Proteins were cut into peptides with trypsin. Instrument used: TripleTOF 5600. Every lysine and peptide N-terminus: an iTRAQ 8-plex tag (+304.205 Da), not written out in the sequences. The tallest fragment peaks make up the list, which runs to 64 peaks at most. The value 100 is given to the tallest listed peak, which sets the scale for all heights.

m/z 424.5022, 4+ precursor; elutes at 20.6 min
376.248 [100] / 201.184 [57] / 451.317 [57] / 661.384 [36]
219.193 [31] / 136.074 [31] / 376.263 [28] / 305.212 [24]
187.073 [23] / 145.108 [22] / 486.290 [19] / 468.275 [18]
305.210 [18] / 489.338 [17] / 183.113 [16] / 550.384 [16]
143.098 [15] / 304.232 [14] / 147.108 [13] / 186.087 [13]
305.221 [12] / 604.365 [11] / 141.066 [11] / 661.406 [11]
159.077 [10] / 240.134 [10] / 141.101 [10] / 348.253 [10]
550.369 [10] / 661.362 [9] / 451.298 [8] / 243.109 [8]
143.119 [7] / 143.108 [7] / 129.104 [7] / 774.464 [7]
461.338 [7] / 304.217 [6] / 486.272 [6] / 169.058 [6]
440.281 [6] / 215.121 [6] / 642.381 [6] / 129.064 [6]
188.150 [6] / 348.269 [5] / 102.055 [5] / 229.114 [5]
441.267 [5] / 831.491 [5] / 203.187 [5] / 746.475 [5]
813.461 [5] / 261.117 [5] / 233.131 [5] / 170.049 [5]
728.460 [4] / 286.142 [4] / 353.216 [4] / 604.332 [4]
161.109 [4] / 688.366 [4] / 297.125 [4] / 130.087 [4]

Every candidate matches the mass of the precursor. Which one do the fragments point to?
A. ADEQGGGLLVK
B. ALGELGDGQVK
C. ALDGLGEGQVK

C, which is ALDGLGEGQVK.

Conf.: 99%
Labelled peaks: 376.248: b1; 451.317: y1; 661.384: b4; 305.212: intact tag; 489.338: b2; 550.384: y2; 604.365: b3; 661.406: y3-NH3; 348.253: a1; 774.464: b5; 461.338: a2; 102.055: imm(E); 831.491: b6; 746.475: a5; 813.461: b6-H2O; 286.142: LDG internal